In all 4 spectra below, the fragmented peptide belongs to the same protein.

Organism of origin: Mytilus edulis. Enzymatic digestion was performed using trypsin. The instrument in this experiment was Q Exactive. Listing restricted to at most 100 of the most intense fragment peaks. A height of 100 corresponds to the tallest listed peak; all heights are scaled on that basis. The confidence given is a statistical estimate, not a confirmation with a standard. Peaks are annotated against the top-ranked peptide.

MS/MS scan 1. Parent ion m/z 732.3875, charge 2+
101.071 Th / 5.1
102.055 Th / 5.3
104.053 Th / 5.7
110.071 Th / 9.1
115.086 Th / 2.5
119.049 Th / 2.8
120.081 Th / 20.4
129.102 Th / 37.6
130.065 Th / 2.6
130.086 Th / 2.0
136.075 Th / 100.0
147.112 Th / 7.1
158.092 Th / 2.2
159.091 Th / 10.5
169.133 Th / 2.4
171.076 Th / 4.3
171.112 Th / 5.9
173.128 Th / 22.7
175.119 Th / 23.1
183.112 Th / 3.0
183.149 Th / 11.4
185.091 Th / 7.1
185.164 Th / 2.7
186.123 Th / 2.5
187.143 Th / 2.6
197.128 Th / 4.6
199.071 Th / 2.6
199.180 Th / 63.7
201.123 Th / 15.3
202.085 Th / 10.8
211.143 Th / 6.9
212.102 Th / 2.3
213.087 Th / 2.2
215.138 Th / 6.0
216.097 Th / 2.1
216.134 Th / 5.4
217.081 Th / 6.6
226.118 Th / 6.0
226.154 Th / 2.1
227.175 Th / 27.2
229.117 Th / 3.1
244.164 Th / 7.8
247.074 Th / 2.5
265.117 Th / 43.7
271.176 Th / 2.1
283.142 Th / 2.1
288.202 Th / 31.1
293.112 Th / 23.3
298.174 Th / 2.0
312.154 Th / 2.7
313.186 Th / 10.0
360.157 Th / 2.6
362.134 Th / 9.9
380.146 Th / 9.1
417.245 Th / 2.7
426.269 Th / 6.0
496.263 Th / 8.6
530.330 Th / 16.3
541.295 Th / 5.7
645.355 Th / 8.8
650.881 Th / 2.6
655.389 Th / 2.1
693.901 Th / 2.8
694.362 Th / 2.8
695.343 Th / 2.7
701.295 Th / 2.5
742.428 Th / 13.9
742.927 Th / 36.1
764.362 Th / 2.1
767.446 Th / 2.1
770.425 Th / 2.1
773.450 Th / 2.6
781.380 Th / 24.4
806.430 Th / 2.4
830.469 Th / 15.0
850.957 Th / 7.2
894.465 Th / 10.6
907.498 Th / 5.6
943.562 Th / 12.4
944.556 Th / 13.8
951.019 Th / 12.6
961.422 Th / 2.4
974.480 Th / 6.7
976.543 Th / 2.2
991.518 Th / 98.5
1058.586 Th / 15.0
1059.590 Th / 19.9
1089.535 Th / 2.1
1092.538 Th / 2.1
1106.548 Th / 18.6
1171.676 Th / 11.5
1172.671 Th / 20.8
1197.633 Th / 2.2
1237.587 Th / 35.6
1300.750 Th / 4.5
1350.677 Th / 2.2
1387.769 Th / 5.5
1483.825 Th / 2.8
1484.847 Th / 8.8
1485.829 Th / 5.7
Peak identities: 175.12: y(1) +R | 288.20: y(2) +I | 417.25: y(3) +E | 781.38: y(6) +SYN | 894.47: y(7) +L | 991.52: y(8) +P | 496.26: y(8)++ | 1106.55: y(9) +D | 1237.59: y(10) +M | 1350.68: y(11) +I | 227.18: b(2) +II | 158.09: y(1)-NH3 | 271.18: y(2)-NH3 | 764.36: y(6)-NH3 | 199.18: a(2) | 173.13: internal LS-CO | 183.11: internal LS-H2O | 183.15: internal PL-CO | 185.09: internal DP-CO | 201.12: internal LS | 211.14: internal PL | 213.09: internal DP | 247.07: internal MD | 298.17: internal PLS | 360.16: internal IMD | 102.06: imm E | 104.05: imm M | 136.08: imm Y
Peptide call: IIMDPLSYNEIR
Reliability: fairly confident, 90%

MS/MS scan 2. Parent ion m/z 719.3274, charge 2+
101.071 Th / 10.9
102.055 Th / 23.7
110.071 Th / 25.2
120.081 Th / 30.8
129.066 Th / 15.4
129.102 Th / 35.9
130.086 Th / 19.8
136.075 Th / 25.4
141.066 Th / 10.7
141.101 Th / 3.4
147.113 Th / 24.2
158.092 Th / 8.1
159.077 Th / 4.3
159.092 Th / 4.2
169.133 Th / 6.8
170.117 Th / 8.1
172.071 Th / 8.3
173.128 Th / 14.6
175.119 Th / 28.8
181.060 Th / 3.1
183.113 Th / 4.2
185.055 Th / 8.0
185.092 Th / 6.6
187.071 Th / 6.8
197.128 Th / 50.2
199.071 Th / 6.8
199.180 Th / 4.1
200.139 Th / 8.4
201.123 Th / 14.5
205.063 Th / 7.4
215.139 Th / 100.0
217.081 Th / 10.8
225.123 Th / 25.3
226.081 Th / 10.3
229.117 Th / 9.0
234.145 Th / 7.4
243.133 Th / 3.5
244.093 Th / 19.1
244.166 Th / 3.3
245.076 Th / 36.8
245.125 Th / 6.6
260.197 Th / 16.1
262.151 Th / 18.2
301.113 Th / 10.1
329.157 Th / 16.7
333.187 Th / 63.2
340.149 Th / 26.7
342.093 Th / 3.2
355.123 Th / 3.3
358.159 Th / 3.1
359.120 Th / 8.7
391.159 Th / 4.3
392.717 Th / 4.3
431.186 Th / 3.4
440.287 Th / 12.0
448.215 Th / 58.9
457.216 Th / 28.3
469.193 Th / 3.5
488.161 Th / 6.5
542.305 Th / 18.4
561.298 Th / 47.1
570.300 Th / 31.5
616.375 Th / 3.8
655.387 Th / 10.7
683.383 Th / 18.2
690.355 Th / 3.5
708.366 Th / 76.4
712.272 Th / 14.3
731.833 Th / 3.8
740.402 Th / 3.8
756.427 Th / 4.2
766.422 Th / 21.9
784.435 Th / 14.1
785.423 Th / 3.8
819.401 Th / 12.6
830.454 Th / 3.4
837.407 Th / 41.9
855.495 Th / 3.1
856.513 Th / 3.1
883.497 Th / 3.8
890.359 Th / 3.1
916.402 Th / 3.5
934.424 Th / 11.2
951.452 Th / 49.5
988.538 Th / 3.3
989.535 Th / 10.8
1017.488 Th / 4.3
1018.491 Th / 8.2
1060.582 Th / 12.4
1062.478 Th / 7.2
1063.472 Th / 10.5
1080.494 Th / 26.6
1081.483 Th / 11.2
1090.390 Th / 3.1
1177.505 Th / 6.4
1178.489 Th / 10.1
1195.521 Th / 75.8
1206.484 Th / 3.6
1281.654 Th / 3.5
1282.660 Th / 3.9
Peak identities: 175.12: y(1) +R | 262.15: y(2) +S | 333.19: y(3) +A | 448.22: y(4) +D | 561.30: y(5) +I | 708.37: y(6) +F | 837.41: y(7) +E | 951.45: y(8) +N | 1080.49: y(9) +E | 1195.52: y(10) +D | 243.13: b(2) +EI | 358.16: b(3) +D | 158.09: y(1)-NH3 | 245.13: y(2)-NH3 | 431.19: y(4)-NH3 | 690.36: y(6)-H2O | 819.40: y(7)-H2O | 934.42: y(8)-NH3 | 1062.48: y(9)-H2O | 1063.47: y(9)-NH3 | 1177.51: y(10)-H2O | 1178.49: y(10)-NH3 | 225.12: b(2)-H2O | 340.15: b(3)-H2O | 469.19: b(4)-H2O | 712.27: b(6)-H2O | 102.06: a(1) | 215.14: a(2) | 141.07: internal AS-H2O | 159.08: internal AS | 187.07: internal DA | 201.12: internal ID-CO | 217.08: internal DE-CO | 226.08: internal EN-H2O | 229.12: internal ID | 244.09: internal EN | 245.08: internal DE | 359.12: internal DEN | 391.16: internal NEF | 488.16: internal DENE | 120.08: imm F
Peptide call: EIDENEFIDASR
Reliability: confident, 99%

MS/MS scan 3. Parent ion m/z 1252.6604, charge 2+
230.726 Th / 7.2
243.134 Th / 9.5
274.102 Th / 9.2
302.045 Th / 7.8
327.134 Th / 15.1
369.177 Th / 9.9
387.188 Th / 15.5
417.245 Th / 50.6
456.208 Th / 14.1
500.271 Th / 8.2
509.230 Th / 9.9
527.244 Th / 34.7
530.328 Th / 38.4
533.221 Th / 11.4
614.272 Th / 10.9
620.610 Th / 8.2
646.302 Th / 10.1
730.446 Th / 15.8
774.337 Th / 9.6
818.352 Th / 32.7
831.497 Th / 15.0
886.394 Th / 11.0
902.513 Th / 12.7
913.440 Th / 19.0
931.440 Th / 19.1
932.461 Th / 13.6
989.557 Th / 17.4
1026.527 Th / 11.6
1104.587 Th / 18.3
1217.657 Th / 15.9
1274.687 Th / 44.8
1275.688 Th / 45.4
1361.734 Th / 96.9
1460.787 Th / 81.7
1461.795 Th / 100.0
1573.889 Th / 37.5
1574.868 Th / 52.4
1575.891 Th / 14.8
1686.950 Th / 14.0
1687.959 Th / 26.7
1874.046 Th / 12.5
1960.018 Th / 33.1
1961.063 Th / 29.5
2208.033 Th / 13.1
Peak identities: 417.25: y(4) | 530.33: y(5) +I | 730.45: y(7) +SL | 831.50: y(8) +T | 902.51: y(9) +A | 989.56: y(10) +S | 1104.59: y(11) +D | 1217.66: y(12) +L | 1274.69: y(13) +G | 1361.73: y(14) +S | 1460.79: y(15) +V | 1573.89: y(16) +I | 1686.95: y(17) +L | 387.19: b(4) | 818.35: b(9) | 931.44: b(10) +L | 369.18: b(4)-H2O | 456.21: b(5)-H2O | 527.24: b(6)-H2O | 614.27: b(7)-H2O | 913.44: b(10)-H2O | 1026.53: b(11)-H2O | 243.13: internal EL | 274.10: internal SGE | 1275.69: y(13) M+1 | 1461.80: y(15) M+1 | 1687.96: y(17) M+1
Peptide call: ADVTSASGELIVSGLDSATSLIQAAK
Reliability: confident, 99%

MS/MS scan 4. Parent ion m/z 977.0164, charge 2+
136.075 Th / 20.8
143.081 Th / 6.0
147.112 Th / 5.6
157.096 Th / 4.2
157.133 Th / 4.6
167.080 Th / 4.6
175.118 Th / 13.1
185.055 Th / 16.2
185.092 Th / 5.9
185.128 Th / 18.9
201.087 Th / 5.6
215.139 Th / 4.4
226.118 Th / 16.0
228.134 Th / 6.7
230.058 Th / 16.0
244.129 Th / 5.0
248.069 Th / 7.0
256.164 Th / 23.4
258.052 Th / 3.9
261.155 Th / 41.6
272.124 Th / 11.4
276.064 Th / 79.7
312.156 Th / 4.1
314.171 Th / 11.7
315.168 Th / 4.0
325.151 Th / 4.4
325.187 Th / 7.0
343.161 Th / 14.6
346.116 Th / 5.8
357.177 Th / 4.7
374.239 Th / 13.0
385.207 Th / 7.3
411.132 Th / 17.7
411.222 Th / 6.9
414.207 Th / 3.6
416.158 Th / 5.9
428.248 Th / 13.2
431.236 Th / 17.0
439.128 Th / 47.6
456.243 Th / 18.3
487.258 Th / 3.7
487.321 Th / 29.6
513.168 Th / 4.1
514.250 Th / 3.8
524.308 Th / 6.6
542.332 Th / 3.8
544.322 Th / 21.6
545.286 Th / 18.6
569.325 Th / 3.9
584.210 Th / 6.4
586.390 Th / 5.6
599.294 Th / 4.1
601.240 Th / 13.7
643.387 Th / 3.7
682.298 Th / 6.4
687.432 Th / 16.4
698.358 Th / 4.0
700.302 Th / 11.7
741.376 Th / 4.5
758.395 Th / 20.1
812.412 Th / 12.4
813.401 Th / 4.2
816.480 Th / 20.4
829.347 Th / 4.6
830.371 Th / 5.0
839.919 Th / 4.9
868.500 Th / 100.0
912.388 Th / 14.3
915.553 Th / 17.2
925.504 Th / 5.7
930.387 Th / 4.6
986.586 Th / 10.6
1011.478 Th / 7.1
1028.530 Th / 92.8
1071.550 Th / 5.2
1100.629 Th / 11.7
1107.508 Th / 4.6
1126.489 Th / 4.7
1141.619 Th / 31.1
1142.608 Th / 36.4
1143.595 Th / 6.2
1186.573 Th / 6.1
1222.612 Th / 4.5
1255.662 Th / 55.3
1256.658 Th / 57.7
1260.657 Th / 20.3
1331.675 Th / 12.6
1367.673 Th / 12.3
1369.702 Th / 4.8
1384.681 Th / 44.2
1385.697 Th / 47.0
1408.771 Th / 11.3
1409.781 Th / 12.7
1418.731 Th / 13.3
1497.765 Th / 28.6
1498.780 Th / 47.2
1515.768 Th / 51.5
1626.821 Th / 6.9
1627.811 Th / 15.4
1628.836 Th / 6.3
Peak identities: 175.12: y(1) +R | 431.24: y(4) +NAA | 544.32: y(5) +I | 643.39: y(6) +V | 868.50: y(8) +PQ | 1028.53: y(9) +C(cam) | 1141.62: y(10) +L | 1255.66: y(11) +N | 1384.68: y(12) +E | 1497.77: y(13) +L | 1626.82: y(14) +E | 185.13: b(2) +LA | 256.16: b(3) +A | 456.24: b(5) +AE | 569.33: b(6) +L | 812.41: b(8) +EN | 925.50: b(9) +L | 414.21: y(4)-NH3 | 1367.67: y(12)-NH3 | 157.13: a(2) | 428.25: a(5) | 272.12: internal AAE | 314.17: internal AEL | 325.19: internal PQV | 343.16: internal AAAE | 357.18: internal LEN | 385.21: internal AAEL | 1256.66: y(11) M+1 | 1498.78: y(13) M+1
Peptide call: LAAAELENLC(cam)PQVINAAR
Reliability: confident, 99%

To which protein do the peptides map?
CTNNA (MEDL_25726, A0A8S3RZT4).

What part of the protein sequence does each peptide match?
IIMDPLSYNEIR (200-211), LAAAELENLCPQVINAAR (363-380), EIDENEFIDASR (516-527), ADVTSASGELIVSGLDSATSLIQAAK (711-736).

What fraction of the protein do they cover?
covered=68; length=817 residues; coverage=8%